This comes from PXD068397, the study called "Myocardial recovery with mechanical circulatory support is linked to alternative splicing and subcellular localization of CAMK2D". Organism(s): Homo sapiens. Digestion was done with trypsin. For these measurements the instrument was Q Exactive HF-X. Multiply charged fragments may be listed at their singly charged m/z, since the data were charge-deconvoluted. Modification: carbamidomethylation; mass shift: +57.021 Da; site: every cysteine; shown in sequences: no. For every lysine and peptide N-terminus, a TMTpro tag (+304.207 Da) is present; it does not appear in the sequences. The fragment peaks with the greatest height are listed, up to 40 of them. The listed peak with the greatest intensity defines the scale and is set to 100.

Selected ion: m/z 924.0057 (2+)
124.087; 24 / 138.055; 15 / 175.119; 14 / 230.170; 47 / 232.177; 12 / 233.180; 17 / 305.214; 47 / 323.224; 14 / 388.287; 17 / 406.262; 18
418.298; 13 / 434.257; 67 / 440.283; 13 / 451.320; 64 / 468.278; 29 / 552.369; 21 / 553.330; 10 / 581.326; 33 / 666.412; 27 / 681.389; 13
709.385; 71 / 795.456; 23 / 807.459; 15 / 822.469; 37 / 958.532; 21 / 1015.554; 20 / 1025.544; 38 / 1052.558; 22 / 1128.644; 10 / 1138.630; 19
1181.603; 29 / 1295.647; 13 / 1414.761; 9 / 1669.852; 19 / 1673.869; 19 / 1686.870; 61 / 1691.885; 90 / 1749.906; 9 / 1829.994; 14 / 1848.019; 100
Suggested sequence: EFQLTEENTK (99%)
Modified residues: only the fixed ones
Elemental formula: C69[13C]14H133N15[15N]4O27
Calculated mass: 1845.9969 Da
Precursor error: -0.0 ppm
Explained intensity: 48%
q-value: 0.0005
From protein: Poly(A) RNA polymerase, mitochondrial (MTPAP, Q9NVV4)
Organism: Homo sapiens
Measured neutral mass: 1845.997 Da
Order taken from the database: T5-E6
Peak annotations: {"tag ion": 305.214, "a(1)": 406.262, "b(1)": 434.257, "y(1)": 451.320, "y(2)": 552.369, "a(2)": 553.330, "b(2)": 581.326, "y(3)": 666.412, "a(3)": 681.389, "b(3)": 709.385, "y(4)": 795.456, "b(4)": 822.469, "y(6)": 1025.544, "b(6)": 1052.558, "y(7)": 1138.630, "b(7)": 1181.603, "b(8)": 1295.647}